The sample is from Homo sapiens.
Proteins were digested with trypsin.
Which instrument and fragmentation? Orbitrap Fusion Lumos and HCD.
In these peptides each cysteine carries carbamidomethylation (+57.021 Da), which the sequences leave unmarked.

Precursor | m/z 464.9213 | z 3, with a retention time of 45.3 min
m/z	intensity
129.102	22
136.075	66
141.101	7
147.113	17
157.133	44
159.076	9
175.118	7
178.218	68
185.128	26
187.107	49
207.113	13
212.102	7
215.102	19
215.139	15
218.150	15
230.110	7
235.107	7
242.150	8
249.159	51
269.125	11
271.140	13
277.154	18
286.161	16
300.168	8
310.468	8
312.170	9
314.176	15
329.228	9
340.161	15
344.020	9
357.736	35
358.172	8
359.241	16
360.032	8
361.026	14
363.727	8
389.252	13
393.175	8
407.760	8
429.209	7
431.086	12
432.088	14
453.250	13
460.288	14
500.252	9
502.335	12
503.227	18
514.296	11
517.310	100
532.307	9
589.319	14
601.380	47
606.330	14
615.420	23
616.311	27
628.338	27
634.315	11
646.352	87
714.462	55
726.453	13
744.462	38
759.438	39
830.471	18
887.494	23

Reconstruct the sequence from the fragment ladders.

The precursor at m/z 464.9213, charge 3+, has a neutral mass of 1391.742 Da.

y ions: C-terminus first, starting mass water plus a proton (19.018):
y1 147.113: +128.095 = K
y2 218.150: +71.037 = A
y(n) 460.288: +242.138 = possibly E + L/I, or K + N (order not shown)
y(n) 517.310: +57.022 = G
y(n) 646.352: +129.042 = E
y(n) 759.438: +113.086 = L/I
y(n) 830.471: +71.033 = A
y(n) 887.494: +57.023 = G
From the last y ion up to MH+: 505.26 = a gap, not read here

b series (read from the N-terminus; start 1.007, a proton):
b2 277.154: +276.147 = possibly L/I + Y (order not shown)
b(n) 634.315: +357.161 = a gap, not read here

Between the cleavages of b 277.154 and y 887.494, by the precursor mass: 229.11 = possibly Q + T (order not shown)

These singly charged ions give only part of the sequence: (276.147 Da)(229.11 Da)GALEG(242.138 Da)AK. L stands for leucine or isoleucine, which have the same mass.

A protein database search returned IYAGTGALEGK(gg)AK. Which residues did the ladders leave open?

276.147: IY, 276.147 by calculation
229.11: AGT, 229.106 by calculation
242.138: K(gg), 242.138 by calculation
The whole peptide comes to 1391.741 Da, against 1391.742 measured.

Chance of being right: 0.99
Identified fragments:
m/z 517.310: y4
m/z 646.352: y5
m/z 136.075: immonium Y
m/z 249.159: a2
m/z 759.438: y6
m/z 616.311: b7-18
m/z 628.338: y5-18
m/z 887.494: y8
m/z 129.102: y1-18
m/z 277.154: b2
m/z 830.471: y7
m/z 147.113: y1
m/z 218.150: y2
m/z 460.288: y3
m/z 634.315: b7
m/z 242.150: GAL internal
m/z 393.175: YAGT internal
m/z 429.209: EGK(gg) internal